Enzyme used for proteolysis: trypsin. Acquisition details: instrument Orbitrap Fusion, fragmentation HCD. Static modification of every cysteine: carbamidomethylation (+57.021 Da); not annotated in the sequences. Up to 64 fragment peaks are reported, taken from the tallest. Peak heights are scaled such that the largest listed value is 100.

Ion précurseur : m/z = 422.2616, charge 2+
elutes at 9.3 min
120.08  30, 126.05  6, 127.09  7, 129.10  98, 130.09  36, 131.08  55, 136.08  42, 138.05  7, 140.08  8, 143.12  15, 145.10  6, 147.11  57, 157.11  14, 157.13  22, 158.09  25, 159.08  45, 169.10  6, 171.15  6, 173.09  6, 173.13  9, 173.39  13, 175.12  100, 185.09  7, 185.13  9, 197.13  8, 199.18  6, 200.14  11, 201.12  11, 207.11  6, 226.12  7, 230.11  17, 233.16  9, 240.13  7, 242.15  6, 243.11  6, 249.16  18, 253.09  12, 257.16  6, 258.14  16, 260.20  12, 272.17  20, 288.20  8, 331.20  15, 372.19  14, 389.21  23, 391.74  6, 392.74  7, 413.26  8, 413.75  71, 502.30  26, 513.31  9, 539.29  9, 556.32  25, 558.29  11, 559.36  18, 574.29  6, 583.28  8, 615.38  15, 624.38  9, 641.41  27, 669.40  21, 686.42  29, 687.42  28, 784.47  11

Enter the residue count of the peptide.
It contains 7 residues.

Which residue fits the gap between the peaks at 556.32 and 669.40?
Gap of 113.08 observed, consistent with residue mass 113.08 for leucine or isoleucine (L/I).

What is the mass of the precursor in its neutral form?
By the relation M = (m/z − 1.00728) × 2, M is 842.509 Da.

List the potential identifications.
RQTLGLR
ID confidence: 95%
Could also be: -

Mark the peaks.
157.11 y1-H2O | 158.09 y1-NH3 | 175.12 y1 | 288.20 y2 | 413.26 precursor-H2O++ | 413.75 precursor-NH3++ | 539.29 b5-NH3 | 556.32 b5 | 559.36 y5 | 641.41 a6 | 669.40 b6 | 687.42 y6

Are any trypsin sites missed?
After R1; 1 in total.

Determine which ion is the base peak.
The peak at m/z 175.12 belongs to y1, i.e. the last residue (R), charge 1+.

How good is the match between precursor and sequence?
m/z calculated: 422.2616. Resulting error: 0.0 ppm.

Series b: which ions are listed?
b5 and b6.